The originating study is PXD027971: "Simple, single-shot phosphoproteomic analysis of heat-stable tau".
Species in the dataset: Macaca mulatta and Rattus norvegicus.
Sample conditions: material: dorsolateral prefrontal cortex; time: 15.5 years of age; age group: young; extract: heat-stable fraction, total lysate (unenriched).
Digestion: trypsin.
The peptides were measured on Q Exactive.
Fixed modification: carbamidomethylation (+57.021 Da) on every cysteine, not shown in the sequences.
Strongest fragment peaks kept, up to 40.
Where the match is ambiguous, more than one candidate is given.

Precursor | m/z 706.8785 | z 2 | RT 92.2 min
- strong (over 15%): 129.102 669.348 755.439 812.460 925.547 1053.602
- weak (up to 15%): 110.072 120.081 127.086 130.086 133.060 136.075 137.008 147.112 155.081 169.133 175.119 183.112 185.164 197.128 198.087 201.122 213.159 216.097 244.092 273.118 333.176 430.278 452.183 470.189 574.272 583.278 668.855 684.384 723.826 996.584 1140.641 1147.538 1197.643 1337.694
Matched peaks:
* 175.12 = y1
* 430.28 = y4
* 755.44 = y7
* 812.46 = y8
* 925.55 = y9
* 996.58 = y10
* 1053.60 = y11
* 1140.64 = y12
* 1197.64 = y13
* 216.10 = b3
* 273.12 = b4
* 1337.69 = y15-H2O
* 198.09 = b3-H2O
* 583.28 = b8-H2O
* 127.09 = int GP-CO
* 155.08 = int GP
* 169.13 = int PV-CO
* 197.13 = int PV
Top hit: GSAGSGAIGPVEAAIR, 99%
Mods: none
Calculated monoisotopic mass: 1411.7419 Da
Matched intensity: 57%
Protein match: BolA-like protein 1 (BOLA1, F7FGU2)
Residues: 22-37
Organism: Macaca mulatta
Measured neutral mass: 1411.742 Da